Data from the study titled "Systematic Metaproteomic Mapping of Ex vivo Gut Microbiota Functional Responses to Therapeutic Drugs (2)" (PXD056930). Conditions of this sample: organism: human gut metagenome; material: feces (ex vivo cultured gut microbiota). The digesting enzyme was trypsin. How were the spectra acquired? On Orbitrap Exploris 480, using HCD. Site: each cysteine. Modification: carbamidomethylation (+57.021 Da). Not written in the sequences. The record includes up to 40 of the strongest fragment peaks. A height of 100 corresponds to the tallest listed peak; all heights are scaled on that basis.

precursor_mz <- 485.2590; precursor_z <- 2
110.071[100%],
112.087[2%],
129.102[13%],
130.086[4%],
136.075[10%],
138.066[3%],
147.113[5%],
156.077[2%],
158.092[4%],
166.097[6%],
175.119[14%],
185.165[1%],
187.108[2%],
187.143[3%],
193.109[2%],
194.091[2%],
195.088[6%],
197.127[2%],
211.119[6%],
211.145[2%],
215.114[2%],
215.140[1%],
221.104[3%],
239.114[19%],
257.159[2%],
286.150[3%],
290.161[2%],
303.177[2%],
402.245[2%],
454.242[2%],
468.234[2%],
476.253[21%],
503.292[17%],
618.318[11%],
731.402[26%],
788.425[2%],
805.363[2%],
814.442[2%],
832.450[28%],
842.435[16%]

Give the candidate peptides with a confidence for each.
HTIDTVAGR [0.99]

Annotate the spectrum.
immonium H (110.071), immonium R-NH3 (112.087), y(1)-NH3 (158.092), y(1) (175.119), int(TI-CO) (187.143), int(TI-H2O) (197.127), a(2) (211.119), y(2)-NH3 (215.114), int(TI) (215.140), b(2)-H2O (221.104), b(2) (239.114), y(3)-NH3 (286.150), y(3) (303.177), y(4) (402.245), parent-H2O(2+) (476.253), y(5) (503.292), y(6) (618.318), y(7) (731.402), y(8)-H2O (814.442), y(8) (832.450)

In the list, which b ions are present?
b2.

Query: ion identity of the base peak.
m/z 110.071 corresponds to immonium H, i.e. the immonium ion of histidine.